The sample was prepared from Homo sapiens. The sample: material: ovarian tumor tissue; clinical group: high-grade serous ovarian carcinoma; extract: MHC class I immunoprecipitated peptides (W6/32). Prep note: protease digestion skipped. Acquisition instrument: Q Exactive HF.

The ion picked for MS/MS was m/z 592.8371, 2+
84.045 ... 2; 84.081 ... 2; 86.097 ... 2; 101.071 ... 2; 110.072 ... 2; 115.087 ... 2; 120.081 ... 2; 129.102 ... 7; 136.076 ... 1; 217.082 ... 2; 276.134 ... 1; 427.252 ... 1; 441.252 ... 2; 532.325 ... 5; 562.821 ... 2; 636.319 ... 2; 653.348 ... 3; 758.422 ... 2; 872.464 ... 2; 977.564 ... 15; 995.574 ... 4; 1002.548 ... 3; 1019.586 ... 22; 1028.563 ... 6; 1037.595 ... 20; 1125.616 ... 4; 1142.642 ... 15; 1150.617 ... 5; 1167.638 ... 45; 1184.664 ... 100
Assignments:
532.33 y4
758.42 y6
872.46 y7
1028.56 y8
427.25 b3
653.35 b5
1019.59 b8
636.32 b5-NH3
1184.66 p
84.05 immonium E-H2O
86.10 immonium L/I
120.08 immonium F
Candidate: RRNPEPLRF
Conf.: 99%
Mods: none
Molecular formula: C52H85N19O13
Precursor mass error: +1.9 ppm
Share of listed intensity explained: 53%